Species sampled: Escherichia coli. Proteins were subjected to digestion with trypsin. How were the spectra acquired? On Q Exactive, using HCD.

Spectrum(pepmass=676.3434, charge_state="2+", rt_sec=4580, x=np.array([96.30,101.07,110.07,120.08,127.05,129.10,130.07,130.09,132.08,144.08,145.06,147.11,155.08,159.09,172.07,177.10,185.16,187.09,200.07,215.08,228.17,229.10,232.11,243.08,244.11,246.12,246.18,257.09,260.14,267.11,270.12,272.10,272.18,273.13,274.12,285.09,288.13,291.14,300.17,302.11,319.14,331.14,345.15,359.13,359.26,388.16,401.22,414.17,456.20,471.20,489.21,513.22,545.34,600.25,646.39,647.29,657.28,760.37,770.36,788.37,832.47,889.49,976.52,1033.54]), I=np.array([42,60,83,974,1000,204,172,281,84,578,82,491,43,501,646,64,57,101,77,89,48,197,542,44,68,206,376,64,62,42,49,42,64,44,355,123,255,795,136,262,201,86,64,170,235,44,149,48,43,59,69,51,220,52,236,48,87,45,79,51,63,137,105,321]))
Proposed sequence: (cam)-NFGSGWTWLVK
Certainty: moderate
Observed mass: 1350.672 Da
Ions assigned: 127.05: int(GS-H2O); 120.08: immonium F; 291.14: a2; 172.07: b1; 144.08: a1; 159.09: immonium W; 147.11: y1; 246.18: y2; 1033.54: y9; 130.09: y1-NH3; 302.11: b2-NH3; 288.13: int(WT); 646.39: y5; 359.26: y3; 545.34: y4; 129.10: y1-H2O; 319.14: b2; 359.13: b3-NH3; 401.22: int(TWL); 889.49: y7; 300.17: int(WL); 976.52: y8; 331.14: int(SGW); 145.06: int(GS); 244.11: int(GW); 345.15: int(GWT); 272.18: int(WL-CO); 832.47: y6; 260.14: int(WT-CO); 270.12: int(WT-H2O); 228.17: y2-H2O; 388.16: int(GSGW)